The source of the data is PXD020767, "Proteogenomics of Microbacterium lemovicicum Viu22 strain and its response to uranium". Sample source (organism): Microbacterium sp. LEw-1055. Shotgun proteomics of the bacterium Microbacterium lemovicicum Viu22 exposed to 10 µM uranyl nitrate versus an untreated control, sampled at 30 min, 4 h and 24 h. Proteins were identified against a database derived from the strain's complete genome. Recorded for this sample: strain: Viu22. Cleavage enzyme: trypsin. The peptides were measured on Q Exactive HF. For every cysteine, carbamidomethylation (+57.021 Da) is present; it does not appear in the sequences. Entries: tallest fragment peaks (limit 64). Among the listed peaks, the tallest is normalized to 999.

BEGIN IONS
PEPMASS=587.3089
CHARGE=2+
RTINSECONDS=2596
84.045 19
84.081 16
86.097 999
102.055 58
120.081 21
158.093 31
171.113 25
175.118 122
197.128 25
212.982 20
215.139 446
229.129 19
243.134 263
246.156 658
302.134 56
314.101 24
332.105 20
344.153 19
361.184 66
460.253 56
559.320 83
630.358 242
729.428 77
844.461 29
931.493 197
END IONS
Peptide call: IESDVAVVDAR
Conf.: 0.98
Modified residues: none; Neutral mass: 1172.603 Da
What each peak is: {"175.118": "y1", "246.156": "y2", "361.184": "y3", "460.253": "y4", "559.320": "y5", "630.358": "y6", "729.428": "y7", "844.461": "y8", "931.493": "y9", "243.134": "b2", "158.093": "y1-NH3", "229.129": "y2-NH3", "344.153": "y3-NH3", "215.139": "a2", "171.113": "internal VA", "302.134": "internal SDV", "84.045": "imm E-H2O", "86.097": "imm L/I", "102.055": "imm E"}